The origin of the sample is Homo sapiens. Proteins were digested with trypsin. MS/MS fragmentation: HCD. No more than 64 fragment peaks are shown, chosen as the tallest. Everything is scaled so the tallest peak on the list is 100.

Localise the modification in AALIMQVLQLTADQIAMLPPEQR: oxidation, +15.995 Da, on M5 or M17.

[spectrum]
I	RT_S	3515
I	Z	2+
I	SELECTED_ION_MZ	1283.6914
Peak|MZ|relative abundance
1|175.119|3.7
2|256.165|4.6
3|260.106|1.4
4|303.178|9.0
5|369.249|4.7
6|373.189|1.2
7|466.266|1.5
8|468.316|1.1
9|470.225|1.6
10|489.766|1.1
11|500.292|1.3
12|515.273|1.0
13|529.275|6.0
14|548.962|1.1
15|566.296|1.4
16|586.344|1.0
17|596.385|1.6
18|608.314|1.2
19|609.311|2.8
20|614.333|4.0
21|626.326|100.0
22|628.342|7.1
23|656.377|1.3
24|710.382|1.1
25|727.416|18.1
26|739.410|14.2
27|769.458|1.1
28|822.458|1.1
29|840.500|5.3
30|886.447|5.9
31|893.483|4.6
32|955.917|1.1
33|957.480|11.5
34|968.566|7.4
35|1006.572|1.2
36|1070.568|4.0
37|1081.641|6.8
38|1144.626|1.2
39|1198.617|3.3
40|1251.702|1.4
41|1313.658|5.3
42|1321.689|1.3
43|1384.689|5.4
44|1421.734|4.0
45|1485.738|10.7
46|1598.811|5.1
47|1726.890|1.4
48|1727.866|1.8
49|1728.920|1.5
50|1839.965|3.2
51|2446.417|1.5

What is seen for b7 at 727.416, y8 at 957.480 and y13 at 1485.738 fits M17 and does not fit M5. Site assignment: M17 (AALIMQVLQLTADQIAM(ox)LPPEQR).

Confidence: 99%
Peaks accounted for:
175.12 y1
256.17 b3
260.11 internal MQ
303.18 y2
369.25 b4
373.19 internal IMQ
500.29 b5
529.28 y4
608.31 y5-H2O
626.33 y5
628.34 b6
727.42 b7
739.41 y6
840.50 b8
886.45 y7
893.48 y8-CH4SO
957.48 y8
968.57 b9
1006.57 y9-CH4SO
1070.57 y9
1081.64 b10
1198.62 y10
1313.66 y11
1384.69 y12
1421.73 y13-CH4SO
1485.74 y13
1598.81 y14
1726.89 y15
1839.97 y16